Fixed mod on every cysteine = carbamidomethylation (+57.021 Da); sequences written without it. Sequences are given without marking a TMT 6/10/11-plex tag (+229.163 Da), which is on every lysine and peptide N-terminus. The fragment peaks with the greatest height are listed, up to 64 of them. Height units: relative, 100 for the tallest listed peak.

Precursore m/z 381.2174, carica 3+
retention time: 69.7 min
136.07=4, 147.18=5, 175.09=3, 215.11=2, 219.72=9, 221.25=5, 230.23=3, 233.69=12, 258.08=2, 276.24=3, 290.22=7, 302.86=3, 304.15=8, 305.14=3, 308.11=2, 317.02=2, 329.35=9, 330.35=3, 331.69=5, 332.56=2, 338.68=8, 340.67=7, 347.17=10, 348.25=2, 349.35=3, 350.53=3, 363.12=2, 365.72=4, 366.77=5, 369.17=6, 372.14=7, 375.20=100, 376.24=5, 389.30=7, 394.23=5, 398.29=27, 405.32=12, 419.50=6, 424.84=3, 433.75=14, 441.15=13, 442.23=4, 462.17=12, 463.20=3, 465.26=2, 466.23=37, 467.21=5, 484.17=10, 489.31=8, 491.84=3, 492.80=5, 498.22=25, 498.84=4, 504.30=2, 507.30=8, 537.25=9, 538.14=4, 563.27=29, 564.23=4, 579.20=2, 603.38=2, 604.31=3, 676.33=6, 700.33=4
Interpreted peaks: y1 = 175.09; y3 = 347.17; y4 = 462.17; y5 = 563.27; y6 = 676.33; y6++ = 338.68; b1 = 329.35; b2 = 466.23; b2++ = 233.69; b4++ = 340.67; b6++ = 433.75; b7++ = 484.17; b5++ or y7-H2O++ = 398.29; precursor-H2O+++ = 375.20; y4 M+1 = 463.20; b2 M+1 = 467.21; y5 M+1 = 564.23
Assignment: VHITDATR, probability 90%
Mods: only the fixed ones
Molecular formula: C46[13C]4H85N14[15N]O15
Theoretical neutral mass: 1140.6454 Da
Intensity explained: 56%
Backbone bonds with an ion: 7 of 7
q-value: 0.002
Organism: Rattus norvegicus
Measured neutral mass: 1140.630 Da

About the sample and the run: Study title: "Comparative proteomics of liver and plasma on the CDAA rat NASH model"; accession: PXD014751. Species sampled: Rattus norvegicus. Digestion: trypsin. Note that the data were acquired on Orbitrap Fusion Lumos with CID fragmentation. MS2 resolution: low (0.5 m/z tolerance).